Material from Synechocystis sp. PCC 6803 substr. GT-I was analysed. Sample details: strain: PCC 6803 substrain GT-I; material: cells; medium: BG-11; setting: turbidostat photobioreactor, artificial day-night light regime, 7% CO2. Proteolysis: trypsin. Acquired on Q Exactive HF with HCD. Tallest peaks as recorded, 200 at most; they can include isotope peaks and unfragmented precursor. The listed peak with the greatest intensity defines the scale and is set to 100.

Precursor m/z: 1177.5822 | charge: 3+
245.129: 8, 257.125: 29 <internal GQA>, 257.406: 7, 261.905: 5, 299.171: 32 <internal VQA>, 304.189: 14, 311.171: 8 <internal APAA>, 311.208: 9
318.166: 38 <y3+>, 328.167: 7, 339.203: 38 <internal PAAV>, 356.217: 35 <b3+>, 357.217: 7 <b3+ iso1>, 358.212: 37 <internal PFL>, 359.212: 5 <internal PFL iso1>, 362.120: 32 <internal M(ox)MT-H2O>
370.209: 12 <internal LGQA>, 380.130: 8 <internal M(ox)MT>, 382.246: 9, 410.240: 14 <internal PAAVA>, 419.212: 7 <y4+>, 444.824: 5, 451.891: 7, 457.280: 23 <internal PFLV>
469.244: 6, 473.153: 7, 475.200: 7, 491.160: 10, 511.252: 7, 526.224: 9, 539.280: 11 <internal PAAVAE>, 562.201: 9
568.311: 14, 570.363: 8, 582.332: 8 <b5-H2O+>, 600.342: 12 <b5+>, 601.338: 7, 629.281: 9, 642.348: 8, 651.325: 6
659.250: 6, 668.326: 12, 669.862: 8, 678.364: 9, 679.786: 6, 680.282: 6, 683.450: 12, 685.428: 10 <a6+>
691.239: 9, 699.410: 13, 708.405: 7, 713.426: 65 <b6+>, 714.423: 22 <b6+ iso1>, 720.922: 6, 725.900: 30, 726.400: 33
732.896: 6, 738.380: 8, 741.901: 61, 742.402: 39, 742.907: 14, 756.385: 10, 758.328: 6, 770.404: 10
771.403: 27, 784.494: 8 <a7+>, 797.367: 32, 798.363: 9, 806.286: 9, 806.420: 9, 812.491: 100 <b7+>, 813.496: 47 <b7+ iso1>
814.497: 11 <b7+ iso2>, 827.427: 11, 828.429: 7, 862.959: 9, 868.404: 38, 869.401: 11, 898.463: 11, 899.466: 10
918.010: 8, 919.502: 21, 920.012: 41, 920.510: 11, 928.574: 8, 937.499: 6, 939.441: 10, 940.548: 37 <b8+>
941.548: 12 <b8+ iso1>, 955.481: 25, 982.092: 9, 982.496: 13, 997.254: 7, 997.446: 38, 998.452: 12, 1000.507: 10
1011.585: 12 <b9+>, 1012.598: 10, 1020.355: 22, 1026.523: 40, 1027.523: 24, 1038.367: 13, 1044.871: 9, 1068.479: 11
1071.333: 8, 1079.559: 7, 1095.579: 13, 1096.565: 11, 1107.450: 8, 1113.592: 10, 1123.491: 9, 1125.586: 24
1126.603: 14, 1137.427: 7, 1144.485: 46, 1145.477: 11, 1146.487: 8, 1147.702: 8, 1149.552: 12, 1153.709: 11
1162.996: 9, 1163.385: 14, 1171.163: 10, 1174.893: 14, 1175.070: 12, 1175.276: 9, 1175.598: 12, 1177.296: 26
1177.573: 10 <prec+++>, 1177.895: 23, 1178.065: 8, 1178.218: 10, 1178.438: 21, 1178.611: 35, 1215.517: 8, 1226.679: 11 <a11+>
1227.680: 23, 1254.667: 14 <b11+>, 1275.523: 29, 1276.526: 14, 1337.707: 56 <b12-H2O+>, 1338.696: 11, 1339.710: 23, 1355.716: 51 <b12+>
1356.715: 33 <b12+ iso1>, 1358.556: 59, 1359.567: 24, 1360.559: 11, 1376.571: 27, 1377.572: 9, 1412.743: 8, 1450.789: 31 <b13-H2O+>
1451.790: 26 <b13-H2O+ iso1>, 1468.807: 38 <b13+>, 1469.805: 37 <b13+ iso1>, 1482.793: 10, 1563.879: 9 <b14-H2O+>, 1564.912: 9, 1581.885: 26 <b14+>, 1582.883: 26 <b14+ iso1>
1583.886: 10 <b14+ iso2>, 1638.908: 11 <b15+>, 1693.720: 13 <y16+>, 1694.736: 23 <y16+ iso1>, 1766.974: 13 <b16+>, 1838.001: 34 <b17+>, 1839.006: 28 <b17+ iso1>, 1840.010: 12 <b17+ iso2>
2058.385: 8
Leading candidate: LLEPFLVQADQTILGQAPAAVAEEEAEM(ox)MTLGE [55%]; LLEPFLVQADQTILGQAPAAVAEEEAEMM(ox)TLGE [35%]
The peaks do not settle the modification site.
From protein: Slr0146 protein (slr0146, P74445)
Taxon: Synechocystis sp.